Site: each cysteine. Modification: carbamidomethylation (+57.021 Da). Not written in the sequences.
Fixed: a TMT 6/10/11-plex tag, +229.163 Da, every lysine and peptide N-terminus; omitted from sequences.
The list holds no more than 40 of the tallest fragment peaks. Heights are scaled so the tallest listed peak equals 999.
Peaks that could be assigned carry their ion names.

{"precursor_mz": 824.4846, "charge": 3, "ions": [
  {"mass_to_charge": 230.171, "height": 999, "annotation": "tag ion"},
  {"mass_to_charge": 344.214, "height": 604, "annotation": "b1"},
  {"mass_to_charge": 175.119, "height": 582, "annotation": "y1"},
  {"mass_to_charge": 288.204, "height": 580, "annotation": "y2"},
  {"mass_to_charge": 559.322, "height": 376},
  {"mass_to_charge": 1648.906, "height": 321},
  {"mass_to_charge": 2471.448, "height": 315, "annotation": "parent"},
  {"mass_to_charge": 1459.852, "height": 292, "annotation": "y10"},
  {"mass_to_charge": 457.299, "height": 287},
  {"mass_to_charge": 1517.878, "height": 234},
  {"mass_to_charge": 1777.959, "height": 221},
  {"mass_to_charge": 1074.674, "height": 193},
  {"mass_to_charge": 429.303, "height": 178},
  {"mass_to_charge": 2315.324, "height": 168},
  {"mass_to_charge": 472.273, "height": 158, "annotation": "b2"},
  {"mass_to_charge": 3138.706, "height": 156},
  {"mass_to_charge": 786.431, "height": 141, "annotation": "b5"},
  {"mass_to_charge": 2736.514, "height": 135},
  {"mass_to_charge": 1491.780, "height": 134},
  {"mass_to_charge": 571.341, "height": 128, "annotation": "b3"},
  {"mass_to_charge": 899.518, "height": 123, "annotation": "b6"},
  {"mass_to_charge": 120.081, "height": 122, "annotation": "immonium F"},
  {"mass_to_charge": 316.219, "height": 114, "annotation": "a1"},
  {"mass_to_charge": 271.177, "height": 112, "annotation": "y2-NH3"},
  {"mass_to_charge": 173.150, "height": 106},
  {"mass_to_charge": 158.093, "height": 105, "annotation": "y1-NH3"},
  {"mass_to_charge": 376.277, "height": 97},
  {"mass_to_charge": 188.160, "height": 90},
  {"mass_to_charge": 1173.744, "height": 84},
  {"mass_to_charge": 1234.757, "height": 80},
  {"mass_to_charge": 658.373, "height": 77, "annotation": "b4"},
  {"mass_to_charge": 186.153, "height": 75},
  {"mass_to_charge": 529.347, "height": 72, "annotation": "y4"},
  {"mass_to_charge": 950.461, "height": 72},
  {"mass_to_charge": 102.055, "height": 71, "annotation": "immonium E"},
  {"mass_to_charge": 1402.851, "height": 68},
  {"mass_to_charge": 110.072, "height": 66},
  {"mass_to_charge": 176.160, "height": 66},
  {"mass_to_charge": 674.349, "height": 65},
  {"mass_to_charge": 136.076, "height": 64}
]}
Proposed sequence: NQVSQLLPEKFAEQLIR - very high
Molecular formula: C106[13C]8H189N27[15N]2O31
Calculated monoisotopic mass: 2470.4313 Da
Bonds covered: 10 of 16
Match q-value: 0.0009
Protein's organism: Homo sapiens

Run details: The sample originates from Homo sapiens. Recorded for this sample: strain: iPSC line with NKX2-1 GFP and SFTPC tdTomato reporters; material: iPSC-derived alveolar epithelial type 2 cells; genotype: doxycycline-inducible KRAS G12D in AAVS1; extract: whole proteome; tmt mix: doxycycline vs vehicle. Peptides were produced with trypsin as the protease. Spectrometer: Q Exactive HF-X. The software merged each recognised isotope cluster into one peak at charge 1.